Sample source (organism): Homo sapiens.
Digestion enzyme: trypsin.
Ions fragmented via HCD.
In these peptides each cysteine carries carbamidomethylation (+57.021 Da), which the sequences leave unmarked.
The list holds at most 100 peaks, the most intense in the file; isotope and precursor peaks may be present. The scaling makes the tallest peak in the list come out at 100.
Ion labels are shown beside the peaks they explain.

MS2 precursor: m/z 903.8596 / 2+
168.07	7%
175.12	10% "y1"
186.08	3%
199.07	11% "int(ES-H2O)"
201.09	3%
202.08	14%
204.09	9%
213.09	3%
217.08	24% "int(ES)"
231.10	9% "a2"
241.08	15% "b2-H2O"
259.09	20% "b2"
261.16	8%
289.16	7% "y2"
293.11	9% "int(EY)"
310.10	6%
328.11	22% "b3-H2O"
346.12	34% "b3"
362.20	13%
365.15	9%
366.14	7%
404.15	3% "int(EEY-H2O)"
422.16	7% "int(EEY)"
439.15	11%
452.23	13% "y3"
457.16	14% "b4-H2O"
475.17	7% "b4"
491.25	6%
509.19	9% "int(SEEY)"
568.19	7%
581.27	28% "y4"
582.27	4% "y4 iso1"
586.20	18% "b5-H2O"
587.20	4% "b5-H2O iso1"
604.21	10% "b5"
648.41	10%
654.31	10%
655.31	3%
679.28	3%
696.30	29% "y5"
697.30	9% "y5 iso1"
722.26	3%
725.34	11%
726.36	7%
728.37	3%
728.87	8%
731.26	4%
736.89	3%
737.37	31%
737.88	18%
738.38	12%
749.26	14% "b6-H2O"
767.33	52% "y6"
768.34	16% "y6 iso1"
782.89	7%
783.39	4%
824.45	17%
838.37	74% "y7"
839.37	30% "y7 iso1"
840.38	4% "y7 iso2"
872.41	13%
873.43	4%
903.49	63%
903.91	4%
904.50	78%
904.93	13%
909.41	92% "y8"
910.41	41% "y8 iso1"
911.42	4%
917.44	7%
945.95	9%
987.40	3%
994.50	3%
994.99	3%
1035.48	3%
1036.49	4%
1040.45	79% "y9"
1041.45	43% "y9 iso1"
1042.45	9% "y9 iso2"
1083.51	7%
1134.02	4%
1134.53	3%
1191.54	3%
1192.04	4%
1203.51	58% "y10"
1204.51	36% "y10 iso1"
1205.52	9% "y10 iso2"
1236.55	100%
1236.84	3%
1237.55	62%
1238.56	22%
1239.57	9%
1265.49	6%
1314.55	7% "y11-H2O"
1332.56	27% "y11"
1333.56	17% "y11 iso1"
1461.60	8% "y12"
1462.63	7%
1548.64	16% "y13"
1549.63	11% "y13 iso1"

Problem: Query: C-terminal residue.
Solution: R (arginine).

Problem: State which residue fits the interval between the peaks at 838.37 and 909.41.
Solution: The gap equals 71.04 and corresponds to alanine (A), which has a residue mass of 71.04.

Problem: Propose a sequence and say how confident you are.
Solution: {"EESEEYMAAADEYNR": "99%"}

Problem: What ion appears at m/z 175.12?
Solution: m/z 175.12 is due to y1, that is, the last residue (R), charge 1+.

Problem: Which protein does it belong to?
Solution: Occludin (OCLN, Q16625), residues 469 to 483.

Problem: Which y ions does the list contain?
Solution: y1, y2, y3, y4, y5, y6, y7, y8, y9, y10, y11, y12 and y13.

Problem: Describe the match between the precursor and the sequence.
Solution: Taking 903.8598 as the calculated m/z, the error equals -0.2 ppm.